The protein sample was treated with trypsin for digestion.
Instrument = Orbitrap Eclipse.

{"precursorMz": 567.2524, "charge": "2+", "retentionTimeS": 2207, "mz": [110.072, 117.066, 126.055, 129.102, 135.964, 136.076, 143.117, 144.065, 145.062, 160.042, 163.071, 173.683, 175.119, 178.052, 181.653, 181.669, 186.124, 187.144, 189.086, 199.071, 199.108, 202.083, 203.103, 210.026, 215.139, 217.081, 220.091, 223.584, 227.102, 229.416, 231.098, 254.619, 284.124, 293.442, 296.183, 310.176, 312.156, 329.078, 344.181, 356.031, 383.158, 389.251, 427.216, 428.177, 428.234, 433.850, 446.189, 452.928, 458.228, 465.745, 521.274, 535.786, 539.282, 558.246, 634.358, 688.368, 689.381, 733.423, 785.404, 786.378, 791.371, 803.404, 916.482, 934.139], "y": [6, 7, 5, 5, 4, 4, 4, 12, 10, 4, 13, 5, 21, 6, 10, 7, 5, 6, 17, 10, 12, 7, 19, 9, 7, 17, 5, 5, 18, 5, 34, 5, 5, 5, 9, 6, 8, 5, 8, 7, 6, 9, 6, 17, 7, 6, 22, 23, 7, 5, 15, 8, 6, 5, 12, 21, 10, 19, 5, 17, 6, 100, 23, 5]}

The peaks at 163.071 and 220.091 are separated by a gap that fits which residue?
The interval measures 57.020 and matches glycine (G), residue mass 57.021.

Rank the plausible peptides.
TELTDQPEGSG (99%)

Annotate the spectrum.
145.062 y2-H2O+, 163.071 y2+, 202.083 y3-H2O+, 203.103 a2+, 220.091 y3+, 231.098 b2+, 284.124 PEG internal, 344.181 b3+, 427.216 b4-H2O+, 428.177 y5-H2O+, 446.189 y5+, 458.228 LTDQ internal, 558.246 precursor-H2O++

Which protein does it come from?
Cysteine dioxygenase (Rv1065, O53413), residues 178 to 188.

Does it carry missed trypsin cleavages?
None were missed.

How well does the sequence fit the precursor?
Calc. m/z 567.2515, error +1.6 ppm.